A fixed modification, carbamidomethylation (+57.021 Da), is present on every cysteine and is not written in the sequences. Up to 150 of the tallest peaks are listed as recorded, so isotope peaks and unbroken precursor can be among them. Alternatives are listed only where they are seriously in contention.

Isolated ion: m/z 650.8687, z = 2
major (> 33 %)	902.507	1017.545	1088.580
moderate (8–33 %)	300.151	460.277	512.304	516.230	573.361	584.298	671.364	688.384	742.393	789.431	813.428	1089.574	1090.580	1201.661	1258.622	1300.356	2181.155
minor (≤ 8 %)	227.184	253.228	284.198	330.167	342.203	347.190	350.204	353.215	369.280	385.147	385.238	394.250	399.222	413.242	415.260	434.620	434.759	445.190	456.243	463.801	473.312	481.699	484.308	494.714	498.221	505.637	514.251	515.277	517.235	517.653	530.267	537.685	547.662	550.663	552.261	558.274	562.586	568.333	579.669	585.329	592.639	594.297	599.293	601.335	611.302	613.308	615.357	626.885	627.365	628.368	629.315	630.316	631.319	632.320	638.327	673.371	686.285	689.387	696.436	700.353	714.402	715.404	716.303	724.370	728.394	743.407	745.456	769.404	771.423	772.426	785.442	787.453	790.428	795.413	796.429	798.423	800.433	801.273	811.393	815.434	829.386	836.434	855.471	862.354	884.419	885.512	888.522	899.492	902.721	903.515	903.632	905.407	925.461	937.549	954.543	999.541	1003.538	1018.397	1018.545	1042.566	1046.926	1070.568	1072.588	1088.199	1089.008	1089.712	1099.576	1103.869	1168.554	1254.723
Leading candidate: VIADLTDILAEK - high
Precursor error: -4.4 ppm | Intensity explained: 53% | Bond coverage: 9 of 11 | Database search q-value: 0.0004 | Precursor neutral mass: 1299.723 Da | Residues whose order the peaks leave open: A10-K12
What each peak is: 1088.58 y(10), 1017.55 y(9), 902.51 y(8), 789.43 y(7), 1201.66 y(11), 688.38 y(6), 573.36 y(5), 671.36 y(6)-17, 460.28 y(4), 1089.57 y(10) isotope, 512.30 b(5), 445.19 internal DLTD, 689.39 y(6) isotope, 771.42 y(7)-18, 284.20 b(3), 790.43 y(7) isotope, 399.22 b(4), 954.54 b(9), 601.34 y(11)^2, 1018.55 y(9) isotope, 347.19 y(3), 342.20 internal DIL, 484.31 a(5), 1070.57 y(10)-18, 330.17 y(3)-17, 999.54 y(9)-18, 903.52 y(8) isotope, 772.43 y(7)-18 isotope

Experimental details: Digestion: trypsin. Note that the instrument was timsTOF Pro.